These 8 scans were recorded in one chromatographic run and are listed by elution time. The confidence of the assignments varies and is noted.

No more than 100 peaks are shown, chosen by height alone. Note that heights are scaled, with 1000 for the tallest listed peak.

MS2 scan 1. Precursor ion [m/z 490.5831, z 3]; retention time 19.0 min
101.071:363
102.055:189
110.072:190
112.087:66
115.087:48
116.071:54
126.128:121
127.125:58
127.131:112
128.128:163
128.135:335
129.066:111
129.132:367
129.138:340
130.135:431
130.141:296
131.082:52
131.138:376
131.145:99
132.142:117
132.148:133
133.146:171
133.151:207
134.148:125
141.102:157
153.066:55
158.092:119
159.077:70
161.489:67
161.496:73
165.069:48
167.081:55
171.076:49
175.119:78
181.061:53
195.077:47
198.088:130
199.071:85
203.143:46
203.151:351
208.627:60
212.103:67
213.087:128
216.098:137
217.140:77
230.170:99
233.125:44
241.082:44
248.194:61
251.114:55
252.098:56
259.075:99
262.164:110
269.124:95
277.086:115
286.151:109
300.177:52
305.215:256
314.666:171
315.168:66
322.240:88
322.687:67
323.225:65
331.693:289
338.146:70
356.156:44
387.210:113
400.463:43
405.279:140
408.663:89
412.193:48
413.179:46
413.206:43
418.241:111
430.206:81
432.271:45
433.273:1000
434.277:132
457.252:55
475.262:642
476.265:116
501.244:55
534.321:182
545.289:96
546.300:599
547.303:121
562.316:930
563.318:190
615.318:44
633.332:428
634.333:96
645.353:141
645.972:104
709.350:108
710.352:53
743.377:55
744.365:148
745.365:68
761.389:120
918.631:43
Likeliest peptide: (tmtpro)-QEM(ox)QSAGSQR(me2), good, 90%
Species: Homo sapiens
Matched peaks: 101.071 -> imm Q, 102.055 -> imm E, 126.128 -> reporter ion, 127.125 -> reporter ion, 127.131 -> reporter ion, 128.128 -> reporter ion, 128.135 -> reporter ion, 129.066 -> int(AG), 129.132 -> reporter ion, 129.138 -> reporter ion, 130.135 -> reporter ion, 130.141 -> reporter ion, 131.082 -> int(SA-CO), 131.138 -> reporter ion, 131.145 -> reporter ion, 132.142 -> reporter ion, 132.148 -> reporter ion, 133.146 -> reporter ion, 133.151 -> reporter ion, 134.148 -> reporter ion, 159.077 -> int(SA), 198.088 -> int(QS-H2O), 203.151 -> y1, 216.098 -> int(QS), 259.075 -> int(EM(ox)-H2O), 277.086 -> int(EM(ox)), 305.215 -> cleaved tag, 405.279 -> a1, 418.241 -> y3, 433.273 -> b1, 434.277 -> b1+i, 457.252 -> y4-H2O, 475.262 -> y4, 476.265 -> y4+i, 534.321 -> a2, 545.289 -> b2-NH3, 546.300 -> y5, 547.303 -> y5+i, 562.316 -> b2, 563.318 -> b2+i, 615.318 -> y6-H2O, 633.332 -> y6, 634.333 -> y6+i, 645.353 -> b3-CH4SO, 709.350 -> b3, 710.352 -> b3+i, 743.377 -> y7-H2O, 744.365 -> y7-NH3, 745.365 -> y7-NH3+i, 761.389 -> y7

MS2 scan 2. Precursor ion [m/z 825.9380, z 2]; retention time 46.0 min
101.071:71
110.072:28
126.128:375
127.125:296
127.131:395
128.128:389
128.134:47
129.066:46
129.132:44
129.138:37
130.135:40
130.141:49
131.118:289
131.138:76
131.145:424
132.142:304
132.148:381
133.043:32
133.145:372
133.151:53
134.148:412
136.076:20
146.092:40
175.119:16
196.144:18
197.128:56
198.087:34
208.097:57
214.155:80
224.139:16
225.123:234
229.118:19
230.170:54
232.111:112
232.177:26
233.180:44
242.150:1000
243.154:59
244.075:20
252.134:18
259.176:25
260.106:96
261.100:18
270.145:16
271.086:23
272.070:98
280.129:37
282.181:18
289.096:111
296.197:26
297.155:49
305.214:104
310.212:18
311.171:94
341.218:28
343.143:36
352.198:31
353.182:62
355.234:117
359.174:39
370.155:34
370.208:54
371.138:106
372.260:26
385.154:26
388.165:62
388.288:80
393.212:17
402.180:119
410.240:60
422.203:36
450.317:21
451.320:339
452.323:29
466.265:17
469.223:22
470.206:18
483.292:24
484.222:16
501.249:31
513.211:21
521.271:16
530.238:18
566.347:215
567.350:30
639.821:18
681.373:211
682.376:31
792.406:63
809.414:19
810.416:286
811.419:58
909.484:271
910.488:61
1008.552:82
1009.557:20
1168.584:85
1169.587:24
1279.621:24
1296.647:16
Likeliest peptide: LQIQC(cam)VVEDDK(tmtpro), firm, 99%
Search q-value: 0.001
Matched peaks: 101.071 -> imm Q, 126.128 -> reporter ion, 127.125 -> reporter ion, 127.131 -> reporter ion, 128.128 -> reporter ion, 128.134 -> reporter ion, 129.132 -> reporter ion, 129.138 -> reporter ion, 130.135 -> reporter ion, 130.141 -> reporter ion, 131.138 -> reporter ion, 131.145 -> reporter ion, 132.142 -> reporter ion, 132.148 -> reporter ion, 133.043 -> imm C(cam), 133.145 -> reporter ion, 133.151 -> reporter ion, 134.148 -> reporter ion, 214.155 -> a2, 224.139 -> b2-H2O, 225.123 -> b2-NH3, 229.118 -> int(VE), 232.111 -> int(C(cam)V-CO), 242.150 -> b2, 243.154 -> b2+i, 260.106 -> int(C(cam)V), 261.100 -> int(QC(cam)-CO), 289.096 -> int(QC(cam)), 305.214 -> cleaved tag, 355.234 -> b3, 359.174 -> int(C(cam)VV), 370.208 -> int(QIQ), 388.165 -> int(QC(cam)V), 402.180 -> int(IQC(cam)), 451.320 -> y1, 452.323 -> y1+i, 466.265 -> b4-NH3, 483.292 -> b4, 501.249 -> int(IQC(cam)V), 530.238 -> int(QIQC(cam)), 566.347 -> y2, 567.350 -> y2+i, 639.821 -> y8-H2O²⁺, 681.373 -> y3, 682.376 -> y3+i, 792.406 -> y4-H2O, 810.416 -> y4, 811.419 -> y4+i, 909.484 -> y5, 910.488 -> y5+i, 1008.552 -> y6, 1009.557 -> y6+i, 1168.584 -> y7, 1169.587 -> y7+i, 1279.621 -> y8-NH3, 1296.647 -> y8

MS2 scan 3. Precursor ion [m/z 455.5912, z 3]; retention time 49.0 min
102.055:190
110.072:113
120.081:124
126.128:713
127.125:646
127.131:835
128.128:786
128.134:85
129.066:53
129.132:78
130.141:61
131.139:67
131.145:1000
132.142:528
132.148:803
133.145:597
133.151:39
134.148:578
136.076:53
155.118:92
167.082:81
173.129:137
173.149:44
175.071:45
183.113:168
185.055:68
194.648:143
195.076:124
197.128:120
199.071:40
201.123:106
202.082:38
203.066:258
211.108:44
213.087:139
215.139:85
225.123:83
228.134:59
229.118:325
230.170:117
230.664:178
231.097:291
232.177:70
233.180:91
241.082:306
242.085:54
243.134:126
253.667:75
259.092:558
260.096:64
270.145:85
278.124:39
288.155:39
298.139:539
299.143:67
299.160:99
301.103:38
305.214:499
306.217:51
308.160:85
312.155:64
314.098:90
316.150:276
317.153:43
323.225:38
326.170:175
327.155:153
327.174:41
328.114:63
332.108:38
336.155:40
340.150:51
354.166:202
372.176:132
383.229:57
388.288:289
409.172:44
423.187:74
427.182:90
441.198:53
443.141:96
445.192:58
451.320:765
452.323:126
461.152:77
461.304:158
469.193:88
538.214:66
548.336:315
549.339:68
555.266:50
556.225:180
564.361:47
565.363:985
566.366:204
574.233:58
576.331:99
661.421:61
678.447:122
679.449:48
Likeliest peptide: EEIDSILNK(tmtpro), firm, 99%
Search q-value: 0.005
Species: Homo sapiens
Matched peaks: 102.055 -> a1, 126.128 -> reporter ion, 127.125 -> reporter ion, 127.131 -> reporter ion, 128.128 -> reporter ion, 128.134 -> reporter ion, 129.132 -> reporter ion, 130.141 -> reporter ion, 131.139 -> reporter ion, 131.145 -> reporter ion, 132.142 -> reporter ion, 132.148 -> reporter ion, 133.145 -> reporter ion, 133.151 -> reporter ion, 134.148 -> reporter ion, 231.097 -> a2, 241.082 -> b2-H2O, 242.085 -> b2-H2O+i, 259.092 -> b2, 260.096 -> b2+i, 298.139 -> int(IDS-H2O), 299.143 -> int(IDS-H2O)+i, 305.214 -> cleaved tag, 306.217 -> cleaved tag+i, 316.150 -> int(IDS), 317.153 -> int(IDS)+i, 354.166 -> b3-H2O, 372.176 -> b3, 445.192 -> int(EIDS), 451.320 -> y1, 452.323 -> y1+i, 469.193 -> b4-H2O, 548.336 -> y2-NH3, 549.339 -> y2-NH3+i, 556.225 -> b5-H2O, 565.363 -> y2, 566.366 -> y2+i, 574.233 -> b5, 661.421 -> y3-NH3, 678.447 -> y3, 679.449 -> y3+i

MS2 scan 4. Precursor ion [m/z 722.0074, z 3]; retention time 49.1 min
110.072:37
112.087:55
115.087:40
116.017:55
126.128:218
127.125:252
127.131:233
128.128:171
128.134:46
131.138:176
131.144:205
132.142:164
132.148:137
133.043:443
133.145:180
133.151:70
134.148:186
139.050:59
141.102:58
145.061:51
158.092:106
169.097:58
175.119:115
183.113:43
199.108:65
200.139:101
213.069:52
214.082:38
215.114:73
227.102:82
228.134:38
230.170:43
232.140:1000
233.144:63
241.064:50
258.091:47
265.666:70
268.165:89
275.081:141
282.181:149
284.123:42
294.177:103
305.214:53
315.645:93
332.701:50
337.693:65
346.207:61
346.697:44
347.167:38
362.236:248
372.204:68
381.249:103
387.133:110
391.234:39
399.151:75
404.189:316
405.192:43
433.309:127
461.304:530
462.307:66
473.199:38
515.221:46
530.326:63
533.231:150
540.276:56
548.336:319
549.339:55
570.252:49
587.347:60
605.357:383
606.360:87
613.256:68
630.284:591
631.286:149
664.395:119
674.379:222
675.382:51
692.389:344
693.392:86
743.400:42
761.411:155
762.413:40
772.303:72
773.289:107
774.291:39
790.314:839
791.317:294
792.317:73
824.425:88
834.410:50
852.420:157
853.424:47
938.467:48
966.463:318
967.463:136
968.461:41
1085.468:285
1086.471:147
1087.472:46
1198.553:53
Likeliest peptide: (tmtpro)-GVSGSC(cam)NID(-h2o)VVC(cam)PEGDGR, good, 85%
Species: Achromobacter lyticus
Matched peaks: 112.087 -> imm R-NH3, 126.128 -> reporter ion, 127.125 -> reporter ion, 127.131 -> reporter ion, 128.128 -> reporter ion, 128.134 -> reporter ion, 131.138 -> reporter ion, 131.144 -> reporter ion, 132.142 -> reporter ion, 132.148 -> reporter ion, 133.043 -> imm C(cam), 133.145 -> reporter ion, 133.151 -> reporter ion, 134.148 -> reporter ion, 145.061 -> int(SG), 158.092 -> y1-NH3, 175.119 -> y1, 199.108 -> int(PE-CO), 200.139 -> int(NI-CO), 215.114 -> y2-NH3, 227.102 -> int(PE), 228.134 -> int(NI), 232.140 -> y2, 233.144 -> y2+i, 258.091 -> int(C(cam)P), 275.081 -> int(C(cam)N), 284.123 -> int(PEG), 305.214 -> cleaved tag, 315.645 -> y6²⁺, 347.167 -> y3, 362.236 -> b1, 387.133 -> int(C(cam)PE), 399.151 -> int(PEGD), 404.189 -> y4, 405.192 -> y4+i, 433.309 -> a2, 461.304 -> b2, 462.307 -> b2+i, 515.221 -> y5-H2O, 530.326 -> b3-H2O, 533.231 -> y5, 548.336 -> b3, 549.339 -> b3+i, 587.347 -> b4-H2O, 605.357 -> b4, 606.360 -> b4+i, 613.256 -> y6-NH3, 630.284 -> y6, 631.286 -> y6+i, 664.395 -> a5, 674.379 -> b5-H2O, 675.382 -> b5-H2O+i, 692.389 -> b5, 693.392 -> b5+i, 772.303 -> y7-H2O, 773.289 -> y7-NH3, 774.291 -> y7-NH3+i, 790.314 -> y7, 791.317 -> y7+i, 792.317 -> y7+2i, 824.425 -> a6, 834.410 -> b6-H2O, 852.420 -> b6, 853.424 -> b6+i, 938.467 -> a7, 966.463 -> b7, 967.463 -> b7+i, 968.461 -> b7+2i, 1085.468 -> y10, 1086.471 -> y10+i, 1087.472 -> y10+2i, 1198.553 -> y11

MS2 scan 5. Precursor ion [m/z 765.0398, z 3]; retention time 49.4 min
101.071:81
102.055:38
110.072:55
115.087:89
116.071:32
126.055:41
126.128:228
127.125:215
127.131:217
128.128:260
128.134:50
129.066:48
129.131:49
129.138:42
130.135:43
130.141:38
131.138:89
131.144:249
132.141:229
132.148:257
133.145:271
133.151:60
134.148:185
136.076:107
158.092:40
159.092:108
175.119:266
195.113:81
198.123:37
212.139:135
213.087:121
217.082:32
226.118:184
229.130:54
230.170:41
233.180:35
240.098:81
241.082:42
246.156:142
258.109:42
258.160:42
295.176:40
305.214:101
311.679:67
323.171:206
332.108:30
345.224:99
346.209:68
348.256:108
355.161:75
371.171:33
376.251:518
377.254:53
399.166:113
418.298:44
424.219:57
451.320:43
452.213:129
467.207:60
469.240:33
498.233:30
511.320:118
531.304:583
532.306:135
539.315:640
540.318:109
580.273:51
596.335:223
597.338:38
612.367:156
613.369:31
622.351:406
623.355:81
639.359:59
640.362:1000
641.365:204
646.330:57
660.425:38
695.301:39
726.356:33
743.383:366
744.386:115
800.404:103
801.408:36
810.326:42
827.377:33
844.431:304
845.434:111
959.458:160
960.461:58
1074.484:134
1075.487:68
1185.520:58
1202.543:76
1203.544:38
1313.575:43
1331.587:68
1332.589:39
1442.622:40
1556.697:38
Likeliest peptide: (tmtpro)-AYTPPQEQDDTPDWVAR, firm, 99%
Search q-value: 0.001
Species: Homo sapiens
Specificity: one end was not made by the enzyme
Matched peaks: 101.071 -> imm Q, 102.055 -> imm E, 126.128 -> reporter ion, 127.125 -> reporter ion, 127.131 -> reporter ion, 128.128 -> reporter ion, 128.134 -> reporter ion, 129.131 -> reporter ion, 129.138 -> reporter ion, 130.135 -> reporter ion, 130.141 -> reporter ion, 131.138 -> reporter ion, 131.144 -> reporter ion, 132.141 -> reporter ion, 132.148 -> reporter ion, 133.145 -> reporter ion, 133.151 -> reporter ion, 134.148 -> reporter ion, 136.076 -> imm Y, 158.092 -> y1-NH3, 159.092 -> imm W, 175.119 -> y1, 195.113 -> int(PP), 198.123 -> int(PQ-CO), 213.087 -> int(PD), 217.082 -> int(DT), 226.118 -> int(PQ), 229.130 -> y2-NH3, 240.098 -> int(QE-H2O), 246.156 -> y2, 258.109 -> int(QE), 305.214 -> cleaved tag, 323.171 -> int(PPQ), 332.108 -> int(DDT), 345.224 -> y3, 348.256 -> a1, 355.161 -> int(PQE), 376.251 -> b1, 377.254 -> b1+i, 399.166 -> int(PDW), 424.219 -> int(TPPQ), 452.213 -> int(PPQE), 498.233 -> int(PDWV), 511.320 -> a2, 531.304 -> y4, 532.306 -> y4+i, 539.315 -> b2, 540.318 -> b2+i, 580.273 -> int(PPQEQ), 612.367 -> a3, 613.369 -> a3+i, 622.351 -> b3-H2O, 623.355 -> b3-H2O+i, 640.362 -> b3, 641.365 -> b3+i, 646.330 -> y5, 695.301 -> int(PPQEQD), 726.356 -> y6-NH3, 743.383 -> y6, 744.386 -> y6+i, 827.377 -> y14²⁺, 844.431 -> y7, 845.434 -> y7+i, 959.458 -> y8, 960.461 -> y8+i, 1074.484 -> y9, 1075.487 -> y9+i, 1185.520 -> y10-NH3, 1202.543 -> y10, 1203.544 -> y10+i, 1313.575 -> y11-H2O, 1331.587 -> y11, 1332.589 -> y11+i, 1442.622 -> y12-NH3, 1556.697 -> y13

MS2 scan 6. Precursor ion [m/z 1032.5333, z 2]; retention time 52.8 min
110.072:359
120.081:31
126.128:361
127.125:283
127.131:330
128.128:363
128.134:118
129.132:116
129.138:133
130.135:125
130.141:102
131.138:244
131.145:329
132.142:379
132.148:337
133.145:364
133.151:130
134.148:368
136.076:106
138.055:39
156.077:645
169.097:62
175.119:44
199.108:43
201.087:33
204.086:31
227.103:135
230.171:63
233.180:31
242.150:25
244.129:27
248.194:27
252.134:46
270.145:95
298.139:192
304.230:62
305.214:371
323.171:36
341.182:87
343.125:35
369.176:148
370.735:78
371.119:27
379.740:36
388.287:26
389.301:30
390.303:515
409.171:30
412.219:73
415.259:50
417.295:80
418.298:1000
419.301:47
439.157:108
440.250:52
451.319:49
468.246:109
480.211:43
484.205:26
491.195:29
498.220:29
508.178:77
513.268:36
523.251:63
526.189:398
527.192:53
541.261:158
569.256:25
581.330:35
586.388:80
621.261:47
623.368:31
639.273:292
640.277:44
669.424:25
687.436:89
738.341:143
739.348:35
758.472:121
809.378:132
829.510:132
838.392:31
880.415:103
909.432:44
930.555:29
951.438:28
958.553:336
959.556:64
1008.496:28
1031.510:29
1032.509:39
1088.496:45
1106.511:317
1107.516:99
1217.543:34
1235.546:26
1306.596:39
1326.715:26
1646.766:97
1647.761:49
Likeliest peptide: (tmtpro)-LPATAAEPEAAVISN(-nh3)GEH, fair, 70%
Matched peaks: 110.072 -> imm H, 126.128 -> reporter ion, 127.125 -> reporter ion, 127.131 -> reporter ion, 128.128 -> reporter ion, 128.134 -> reporter ion, 129.132 -> reporter ion, 129.138 -> reporter ion, 130.135 -> reporter ion, 130.141 -> reporter ion, 131.138 -> reporter ion, 131.145 -> reporter ion, 132.142 -> reporter ion, 132.148 -> reporter ion, 133.145 -> reporter ion, 133.151 -> reporter ion, 134.148 -> reporter ion, 156.077 -> y1, 169.097 -> int(PA), 199.108 -> int(EP-CO), 201.087 -> int(AE), 227.103 -> int(EP), 242.150 -> int(AAV), 244.129 -> int(ATA), 252.134 -> int(PAT-H2O), 270.145 -> int(PAT), 298.139 -> int(AEP), 305.214 -> cleaved tag, 341.182 -> int(PATA), 369.176 -> int(AAEP), 371.119 -> int(SN(-nh3)GE), 390.303 -> a1, 412.219 -> int(PATAA), 418.298 -> b1, 419.301 -> b1+i, 439.157 -> y4, 468.246 -> int(PEAAV), 508.178 -> y5-H2O, 526.189 -> y5, 527.192 -> y5+i, 541.261 -> int(PATAAE), 581.330 -> int(PEAAVI), 586.388 -> b3, 621.261 -> y6-H2O, 639.273 -> y6, 640.277 -> y6+i, 669.424 -> b4-H2O, 687.436 -> b4, 738.341 -> y7, 739.348 -> y7+i, 758.472 -> b5, 809.378 -> y8, 829.510 -> b6, 880.415 -> y9, 930.555 -> a7, 958.553 -> b7, 959.556 -> b7+i, 1088.496 -> y11-H2O, 1106.511 -> y11, 1107.516 -> y11+i, 1217.543 -> y12-H2O, 1235.546 -> y12, 1306.596 -> y13, 1326.715 -> b11, 1646.766 -> y17, 1647.761 -> y17+i

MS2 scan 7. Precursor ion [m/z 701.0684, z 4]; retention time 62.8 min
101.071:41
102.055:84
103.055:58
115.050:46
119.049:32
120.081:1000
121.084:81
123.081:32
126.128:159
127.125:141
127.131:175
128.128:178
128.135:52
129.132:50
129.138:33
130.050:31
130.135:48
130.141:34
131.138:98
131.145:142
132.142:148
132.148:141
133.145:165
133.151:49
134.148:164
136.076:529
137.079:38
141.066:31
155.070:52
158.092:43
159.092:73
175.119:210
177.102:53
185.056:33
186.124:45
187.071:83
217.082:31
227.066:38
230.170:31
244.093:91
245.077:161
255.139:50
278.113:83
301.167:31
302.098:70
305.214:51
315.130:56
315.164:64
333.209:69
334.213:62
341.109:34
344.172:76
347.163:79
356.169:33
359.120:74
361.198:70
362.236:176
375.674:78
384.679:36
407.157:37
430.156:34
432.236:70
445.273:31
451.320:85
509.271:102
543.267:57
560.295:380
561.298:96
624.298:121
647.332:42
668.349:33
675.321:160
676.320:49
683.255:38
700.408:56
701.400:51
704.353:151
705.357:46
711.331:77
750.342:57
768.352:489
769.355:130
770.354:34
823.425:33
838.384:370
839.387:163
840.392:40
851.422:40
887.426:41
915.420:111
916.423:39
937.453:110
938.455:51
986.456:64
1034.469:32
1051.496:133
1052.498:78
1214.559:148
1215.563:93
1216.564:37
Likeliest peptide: (tmtpro)-GM(ox)DSGFAGGEDEIYNVYDQAWR with an M+1 precursor, firm, 99%
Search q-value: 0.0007
Species: Homo sapiens
Matched peaks: 101.071 -> imm Q, 102.055 -> imm E, 115.050 -> int(GG), 120.081 -> imm F, 121.084 -> imm F+i, 126.128 -> reporter ion, 127.125 -> reporter ion, 127.131 -> reporter ion, 128.128 -> reporter ion, 128.135 -> reporter ion, 129.132 -> reporter ion, 129.138 -> reporter ion, 130.135 -> reporter ion, 130.141 -> reporter ion, 131.138 -> reporter ion, 131.145 -> reporter ion, 132.142 -> reporter ion, 132.148 -> reporter ion, 133.145 -> reporter ion, 133.151 -> reporter ion, 134.148 -> reporter ion, 136.076 -> imm Y, 137.079 -> imm Y+i, 158.092 -> y1-NH3, 159.092 -> imm W, 175.119 -> y1, 187.071 -> int(GE), 217.082 -> int(ED-CO), 227.066 -> int(ED-H2O), 244.093 -> int(DQ), 245.077 -> int(ED), 278.113 -> int(YN), 302.098 -> int(GED), 305.214 -> cleaved tag, 315.130 -> int(DQA), 344.172 -> y2-NH3, 359.120 -> int(GGED), 361.198 -> y2, 362.236 -> b1, 407.157 -> int(YDQ), 432.236 -> y3, 445.273 -> b2-CH4SO, 509.271 -> b2, 543.267 -> y4-NH3, 560.295 -> y4, 561.298 -> y4+i, 624.298 -> b3, 647.332 -> b4-CH4SO, 675.321 -> y5, 676.320 -> y5+i, 704.353 -> b5-CH4SO, 705.357 -> b5-CH4SO+i, 711.331 -> b4, 750.342 -> b5-H2O, 768.352 -> b5, 769.355 -> b5+i, 770.354 -> b5+2i, 838.384 -> y6, 839.387 -> y6+i, 840.392 -> y6+2i, 851.422 -> b6-CH4SO, 887.426 -> a6, 915.420 -> b6, 916.423 -> b6+i, 937.453 -> y7, 938.455 -> y7+i, 986.456 -> b7, 1034.469 -> y8-NH3, 1051.496 -> y8, 1052.498 -> y8+i, 1214.559 -> y9, 1215.563 -> y9+i, 1216.564 -> y9+2i

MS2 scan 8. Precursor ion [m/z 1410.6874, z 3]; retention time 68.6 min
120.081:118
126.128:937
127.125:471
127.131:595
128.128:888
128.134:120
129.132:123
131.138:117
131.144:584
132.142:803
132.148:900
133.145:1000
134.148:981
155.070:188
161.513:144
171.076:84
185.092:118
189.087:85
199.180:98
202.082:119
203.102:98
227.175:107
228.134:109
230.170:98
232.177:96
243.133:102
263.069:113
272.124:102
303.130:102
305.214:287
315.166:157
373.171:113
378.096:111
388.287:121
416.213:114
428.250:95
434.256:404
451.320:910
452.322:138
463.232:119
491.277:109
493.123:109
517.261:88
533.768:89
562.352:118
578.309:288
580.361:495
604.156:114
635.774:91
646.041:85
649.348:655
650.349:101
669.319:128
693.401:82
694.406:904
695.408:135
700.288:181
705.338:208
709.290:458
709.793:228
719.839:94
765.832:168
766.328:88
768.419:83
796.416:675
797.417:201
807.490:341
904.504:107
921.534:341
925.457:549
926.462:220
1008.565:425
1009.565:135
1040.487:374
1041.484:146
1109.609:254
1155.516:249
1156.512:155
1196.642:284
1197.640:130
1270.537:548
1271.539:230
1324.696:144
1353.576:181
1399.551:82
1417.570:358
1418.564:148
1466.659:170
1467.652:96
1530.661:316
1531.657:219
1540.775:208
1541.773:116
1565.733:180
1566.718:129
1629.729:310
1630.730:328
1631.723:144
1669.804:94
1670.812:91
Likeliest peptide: (tmtpro)-EGSAFEDDDM(ox)LVSTTTSNLLLESEQSTSNLNEK(tmtpro) with an M+1 precursor, firm, 98%
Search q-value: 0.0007
Species: Homo sapiens
Matched peaks: 120.081 -> imm F, 126.128 -> reporter ion, 127.125 -> reporter ion, 127.131 -> reporter ion, 128.128 -> reporter ion, 128.134 -> reporter ion, 129.132 -> reporter ion, 131.138 -> reporter ion, 131.144 -> reporter ion, 132.142 -> reporter ion, 132.148 -> reporter ion, 133.145 -> reporter ion, 134.148 -> reporter ion, 171.076 -> int(ST-H2O), 185.092 -> int(TT-H2O), 189.087 -> int(ST), 199.180 -> int(LL-CO), 202.082 -> int(SN), 203.102 -> int(TT), 227.175 -> int(LL), 228.134 -> int(NL), 243.133 -> int(LE), 263.069 -> int(DM(ox)), 303.130 -> int(TSN), 305.214 -> cleaved tag, 315.166 -> int(SNL), 378.096 -> int(DDM(ox)), 416.213 -> int(TSNL), 428.250 -> int(SNLL), 434.256 -> b1, 451.320 -> y1, 452.322 -> y1+i, 491.277 -> b2, 493.123 -> int(DDDM(ox)), 562.352 -> y2-H2O, 578.309 -> b3, 580.361 -> y2, 649.348 -> b4, 650.349 -> b4+i, 694.406 -> y3, 695.408 -> y3+i, 768.419 -> a5, 796.416 -> b5, 797.417 -> b5+i, 807.490 -> y4, 904.504 -> y5-NH3, 921.534 -> y5, 925.457 -> b6, 926.462 -> b6+i, 1008.565 -> y6, 1009.565 -> y6+i, 1040.487 -> b7, 1041.484 -> b7+i, 1109.609 -> y7, 1155.516 -> b8, 1156.512 -> b8+i, 1196.642 -> y8, 1197.640 -> y8+i, 1270.537 -> b9, 1271.539 -> b9+i, 1324.696 -> y9, 1353.576 -> b10-CH4SO, 1399.551 -> b10-H2O, 1417.570 -> b10, 1418.564 -> b10+i, 1466.659 -> b11-CH4SO, 1467.652 -> b11-CH4SO+i, 1530.661 -> b11, 1531.657 -> b11+i, 1540.775 -> y11, 1541.773 -> y11+i, 1565.733 -> b12-CH4SO, 1629.729 -> b12, 1630.730 -> b12+i, 1631.723 -> b12+2i, 1669.804 -> y12, 1670.812 -> y12+i

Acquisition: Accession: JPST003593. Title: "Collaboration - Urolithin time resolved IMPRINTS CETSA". The sample was taken from Homo sapiens. Time-resolved IMPRINTS-CETSA was used to profile changes in protein thermal stability and abundance in HEK293 cells treated with urolithin. Cells from three biological replicates treated with DMSO or urolithin for 30 min, 2 h, 6 h and 12 h were heated and multiplexed with TMT16 labels, and each multiplex was fractionated before LC-MS. Proteolysis: trypsin. Spectra were acquired by HCD fragmentation; the instrument was Q Exactive.